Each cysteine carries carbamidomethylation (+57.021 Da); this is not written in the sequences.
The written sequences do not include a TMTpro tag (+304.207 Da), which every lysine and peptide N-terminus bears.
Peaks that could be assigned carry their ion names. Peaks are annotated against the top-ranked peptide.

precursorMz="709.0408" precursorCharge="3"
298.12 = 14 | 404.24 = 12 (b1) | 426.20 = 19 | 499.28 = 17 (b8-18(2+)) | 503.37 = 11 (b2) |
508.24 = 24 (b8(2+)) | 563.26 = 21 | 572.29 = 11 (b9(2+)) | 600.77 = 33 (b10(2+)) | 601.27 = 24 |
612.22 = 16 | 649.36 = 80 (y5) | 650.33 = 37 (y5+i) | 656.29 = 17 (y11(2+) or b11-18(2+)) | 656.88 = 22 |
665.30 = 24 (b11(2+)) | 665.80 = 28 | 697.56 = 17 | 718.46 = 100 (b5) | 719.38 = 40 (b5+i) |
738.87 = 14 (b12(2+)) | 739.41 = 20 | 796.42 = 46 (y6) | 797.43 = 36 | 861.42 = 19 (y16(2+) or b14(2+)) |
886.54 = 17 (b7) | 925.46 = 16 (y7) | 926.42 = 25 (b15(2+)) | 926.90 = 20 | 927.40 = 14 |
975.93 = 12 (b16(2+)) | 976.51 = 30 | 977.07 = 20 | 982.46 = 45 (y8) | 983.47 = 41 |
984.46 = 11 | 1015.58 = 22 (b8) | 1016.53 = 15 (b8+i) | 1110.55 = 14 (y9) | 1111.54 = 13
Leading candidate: VVGGTPAEQGEFPFMVR
Chance of being right: 99%
PTMs: only the fixed ones; Molecular formula: C90[13C]7H150N22[15N]2O27S; Error: +0.3 ppm; Backbone bonds with an ion: 11 of 16; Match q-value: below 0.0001; Protein: Trypsin-like protease (KY5_1984c, A0A291Q5W9); Position in protein: 55-71; Taxon: Streptomyces formicae; Precursor neutral mass: 2124.101 Da; Stretches of unproven order: G3-T5, P6-A7, P13-M15

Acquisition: Organism(s): Streptomyces formicae. Recorded for this sample: material: whole-cell biomass; medium: SFM agar; time: 5 days growth. The peptides result from digestion with trypsin. Acquired on Orbitrap Eclipse with CID. Fragments were measured at unit resolution, so match them within 0.5 m/z.